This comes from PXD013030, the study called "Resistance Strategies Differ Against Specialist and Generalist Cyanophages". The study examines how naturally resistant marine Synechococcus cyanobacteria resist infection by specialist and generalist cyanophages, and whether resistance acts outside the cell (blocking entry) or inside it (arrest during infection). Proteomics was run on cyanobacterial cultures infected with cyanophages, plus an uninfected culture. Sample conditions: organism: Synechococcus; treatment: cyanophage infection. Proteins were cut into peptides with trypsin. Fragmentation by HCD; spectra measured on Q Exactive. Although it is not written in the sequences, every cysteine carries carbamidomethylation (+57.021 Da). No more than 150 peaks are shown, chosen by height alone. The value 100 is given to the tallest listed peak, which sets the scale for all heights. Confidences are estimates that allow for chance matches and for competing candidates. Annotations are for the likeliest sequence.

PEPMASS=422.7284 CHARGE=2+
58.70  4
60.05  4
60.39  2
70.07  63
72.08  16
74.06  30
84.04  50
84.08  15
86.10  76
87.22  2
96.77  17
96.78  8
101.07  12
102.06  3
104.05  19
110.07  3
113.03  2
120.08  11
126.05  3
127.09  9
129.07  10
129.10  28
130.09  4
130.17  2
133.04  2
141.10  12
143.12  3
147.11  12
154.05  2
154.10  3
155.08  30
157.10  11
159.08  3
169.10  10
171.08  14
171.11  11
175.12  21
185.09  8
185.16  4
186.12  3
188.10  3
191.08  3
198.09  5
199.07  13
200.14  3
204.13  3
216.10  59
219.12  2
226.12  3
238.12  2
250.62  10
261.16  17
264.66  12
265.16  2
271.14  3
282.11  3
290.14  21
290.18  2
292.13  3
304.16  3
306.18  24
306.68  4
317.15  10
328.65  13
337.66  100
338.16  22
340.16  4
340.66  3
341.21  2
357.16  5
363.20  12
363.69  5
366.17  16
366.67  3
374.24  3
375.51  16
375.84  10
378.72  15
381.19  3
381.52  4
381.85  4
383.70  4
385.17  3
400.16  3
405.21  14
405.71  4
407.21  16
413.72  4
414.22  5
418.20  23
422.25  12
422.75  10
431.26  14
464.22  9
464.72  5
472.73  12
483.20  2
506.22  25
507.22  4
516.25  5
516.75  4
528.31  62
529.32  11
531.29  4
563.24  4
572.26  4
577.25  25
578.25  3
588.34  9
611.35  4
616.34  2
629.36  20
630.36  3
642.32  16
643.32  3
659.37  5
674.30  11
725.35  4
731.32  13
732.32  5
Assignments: 147.11 y1, 204.13 y2, 261.16 y3, 374.24 y4, 431.26 y5, 528.31 y6, 264.66 y6^2, 629.36 y7, 216.10 b2, 317.15 b3, 129.10 y1-H2O, 130.09 y1-NH3, 186.12 y2-H2O, 611.35 y7-H2O, 306.18 y7-H2O^2, 363.20 y8-H2O^2, 363.69 y8-NH3^2, 198.09 b2-H2O, 199.07 b2-NH3, 74.06 a1, 188.10 a2, 413.72 p-H2O^2, 414.22 p-NH3^2, 70.07 immonium P, 84.08 immonium K-NH3, 86.10 immonium L/I, 265.16 y6^2 13C, 306.68 y7-H2O^2 13C, 529.32 y6 13C, 630.36 y7 13C
Interpretation: TNTPGLGGK [99%]
Molecular formula: C35H61N11O13
Monoisotopic mass: 843.4450 Da
Mass error: -3.3 ppm
Explained intensity: 38%
Bond coverage: 7 of 8
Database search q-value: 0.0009